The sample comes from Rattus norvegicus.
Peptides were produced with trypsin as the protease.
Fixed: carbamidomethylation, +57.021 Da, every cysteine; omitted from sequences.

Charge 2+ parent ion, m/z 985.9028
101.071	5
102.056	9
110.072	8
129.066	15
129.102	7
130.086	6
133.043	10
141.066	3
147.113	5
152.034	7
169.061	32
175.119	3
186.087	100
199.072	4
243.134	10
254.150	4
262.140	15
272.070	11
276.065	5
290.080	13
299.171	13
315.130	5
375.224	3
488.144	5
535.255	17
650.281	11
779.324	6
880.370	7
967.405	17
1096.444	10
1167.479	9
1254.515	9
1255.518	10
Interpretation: GQIECESAESTEDCIDK
Assignment confidence: 0.99
Mods: only the fixed ones
Precursor mass error: +1.5 ppm
Explained intensity: 86%
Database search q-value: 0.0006
Observed mass: 1969.791 Da
Specificity: one end was not made by the enzyme
Order taken from the database: G1-Q2, E4-E6
Identified fragments: 101.071 (imm Q) | 102.056 (imm E) | 129.102 (y1-H2O) | 130.086 (y1-NH3) | 133.043 (imm C(cam)) | 147.113 (y1) | 169.061 (b2-NH3) | 186.087 (b2) | 243.134 (internal IE) | 262.140 (y2) | 272.070 (internal EC-H2O) | 276.065 (internal DC) | 290.080 (internal EC) | 299.171 (b3) | 375.224 (y3) | 535.255 (y4) | 650.281 (y5) | 779.324 (y6) | 880.370 (y7) | 967.405 (y8) | 1096.444 (y9) | 1167.479 (y10) | 1254.515 (y11) | 1255.518 (y11 isotope)